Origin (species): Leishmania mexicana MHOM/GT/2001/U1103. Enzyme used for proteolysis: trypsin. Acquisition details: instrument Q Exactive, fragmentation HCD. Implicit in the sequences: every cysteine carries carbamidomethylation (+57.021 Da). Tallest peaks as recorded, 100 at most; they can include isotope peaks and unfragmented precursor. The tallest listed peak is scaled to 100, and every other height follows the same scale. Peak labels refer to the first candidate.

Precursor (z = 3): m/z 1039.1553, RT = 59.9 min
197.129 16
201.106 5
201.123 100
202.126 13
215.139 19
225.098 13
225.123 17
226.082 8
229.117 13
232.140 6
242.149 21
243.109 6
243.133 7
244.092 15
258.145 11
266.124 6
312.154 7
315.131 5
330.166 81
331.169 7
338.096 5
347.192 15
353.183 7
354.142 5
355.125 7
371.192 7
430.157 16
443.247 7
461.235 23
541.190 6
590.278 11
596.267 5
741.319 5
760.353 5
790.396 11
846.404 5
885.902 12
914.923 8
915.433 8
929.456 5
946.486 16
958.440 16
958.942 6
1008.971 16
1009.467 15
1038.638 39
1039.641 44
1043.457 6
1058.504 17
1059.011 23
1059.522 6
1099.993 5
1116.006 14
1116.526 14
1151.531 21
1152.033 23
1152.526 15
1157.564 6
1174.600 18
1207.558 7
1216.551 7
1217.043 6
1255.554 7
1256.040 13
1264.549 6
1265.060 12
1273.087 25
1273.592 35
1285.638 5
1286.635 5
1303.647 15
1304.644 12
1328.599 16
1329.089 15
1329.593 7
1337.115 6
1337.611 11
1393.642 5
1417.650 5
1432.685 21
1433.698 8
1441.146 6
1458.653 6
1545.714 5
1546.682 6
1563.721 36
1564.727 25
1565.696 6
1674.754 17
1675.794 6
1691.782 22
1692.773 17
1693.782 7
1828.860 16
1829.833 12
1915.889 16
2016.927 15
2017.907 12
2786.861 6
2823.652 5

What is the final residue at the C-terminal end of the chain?
Lysine (K).

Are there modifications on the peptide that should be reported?
The answer is no.

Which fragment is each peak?
347.192 is y3; 461.235 is y4; 590.278 is y5; 790.396 is y7; 946.486 is y8; 1174.600 is y10; 1303.647 is y11; 1432.685 is y12; 1563.721 is y13; 1691.782 is y14; 846.404 is y14²⁺; 1828.860 is y15; 914.923 is y15²⁺; 1915.889 is y16; 958.440 is y16²⁺; 2016.927 is y17; 1008.971 is y17²⁺; 1058.504 is y18²⁺; 1116.006 is y19²⁺; 1151.531 is y20²⁺; 1273.087 is y22²⁺; 1337.115 is y23²⁺; 1393.642 is y24²⁺; 201.123 is b2; 330.166 is b3; 443.247 is b4; 258.145 is y2-H2O; 929.456 is y8-NH3; 1157.564 is y10-NH3; 1285.638 is y11-H2O; 1286.635 is y11-NH3; 1545.714 is y13-H2O; 1546.682 is y13-NH3; 1674.754 is y14-NH3; 1207.558 is y21-NH3²⁺; 1264.549 is y22-NH3²⁺; 1328.599 is y23-NH3²⁺; 312.154 is b3-H2O; 215.139 is internal EL-CO; 225.098 is internal SH; 225.123 is internal EL-H2O; 226.082 is internal NE-H2O; 229.117 is internal VE; 242.149 is internal LQ; 243.109 is internal QN; 243.133 is internal EL; 244.092 is internal NE; 266.124 is internal HQ; 315.131 is internal NEA; 353.183 is internal ELQ-H2O; 371.192 is internal ELQ; 430.157 is internal NEAD; 202.126 is b2+i; 331.169 is b3+i; 958.942 is y16²⁺+i; 1009.467 is y17²⁺+i; 1059.011 is y18²⁺+i; 1059.522 is y18²⁺+2i; 1152.033 is y20²⁺+i; 1152.526 is y20²⁺+2i; 1265.060 is y22-NH3²⁺+i; 1273.592 is y22²⁺+i; 1304.644 is y11+i; 1329.089 is y23-NH3²⁺+i; 1329.593 is y23-NH3²⁺+2i; 1337.611 is y23²⁺+i; 1433.698 is y12+i; 1564.727 is y13+i; 1692.773 is y14+i; 1693.782 is y14+2i

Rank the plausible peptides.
{"TVELQNEADVTSHQMEEVERSLENAEK": "99%"}

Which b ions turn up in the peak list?
b2, b3 and b4.

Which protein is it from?
Uncharacterized protein (LMXM_23_0080, E9AW08), residues 101 to 127.

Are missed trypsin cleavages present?
n = 1; after R20.

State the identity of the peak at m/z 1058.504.
m/z 1058.504 is due to y18²⁺, that is, the last 18 residues (VTSHQMEEVERSLENAEK), charge 2+.